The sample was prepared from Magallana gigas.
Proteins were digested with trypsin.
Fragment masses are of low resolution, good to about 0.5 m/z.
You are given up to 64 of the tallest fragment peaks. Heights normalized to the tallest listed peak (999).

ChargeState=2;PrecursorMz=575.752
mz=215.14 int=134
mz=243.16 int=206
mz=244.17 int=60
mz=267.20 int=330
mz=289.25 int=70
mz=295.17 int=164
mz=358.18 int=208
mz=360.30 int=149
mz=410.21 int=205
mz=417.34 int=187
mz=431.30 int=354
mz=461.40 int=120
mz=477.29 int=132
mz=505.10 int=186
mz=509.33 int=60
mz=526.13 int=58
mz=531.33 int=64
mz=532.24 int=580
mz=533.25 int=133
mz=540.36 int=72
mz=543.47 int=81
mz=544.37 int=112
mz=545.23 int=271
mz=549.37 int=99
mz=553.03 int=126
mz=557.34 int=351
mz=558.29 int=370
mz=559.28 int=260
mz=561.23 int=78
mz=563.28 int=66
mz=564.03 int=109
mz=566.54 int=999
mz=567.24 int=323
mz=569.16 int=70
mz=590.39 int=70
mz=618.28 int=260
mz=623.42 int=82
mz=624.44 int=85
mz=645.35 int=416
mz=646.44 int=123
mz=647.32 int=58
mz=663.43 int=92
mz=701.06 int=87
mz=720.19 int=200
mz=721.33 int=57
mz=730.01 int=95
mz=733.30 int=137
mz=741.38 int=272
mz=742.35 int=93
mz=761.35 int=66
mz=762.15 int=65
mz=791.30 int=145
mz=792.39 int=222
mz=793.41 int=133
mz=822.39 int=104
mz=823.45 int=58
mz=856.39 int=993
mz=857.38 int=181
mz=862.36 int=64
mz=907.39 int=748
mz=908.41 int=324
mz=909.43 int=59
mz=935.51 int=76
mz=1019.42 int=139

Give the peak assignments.
289.25 -> y2, 360.30 -> y3, 431.30 -> y4, 741.38 -> y6, 856.39 -> y7, 1019.42 -> y8, 295.17 -> b2, 410.21 -> b3, 720.19 -> b5, 791.30 -> b6, 862.36 -> b7, 561.23 -> y5-17, 267.20 -> a2, 545.23 -> a4, 566.54 -> p-18(2+), 721.33 -> b5 M+1, 742.35 -> y6 M+1, 857.38 -> y7 M+1

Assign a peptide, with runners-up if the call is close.
MYDYFAANR - firm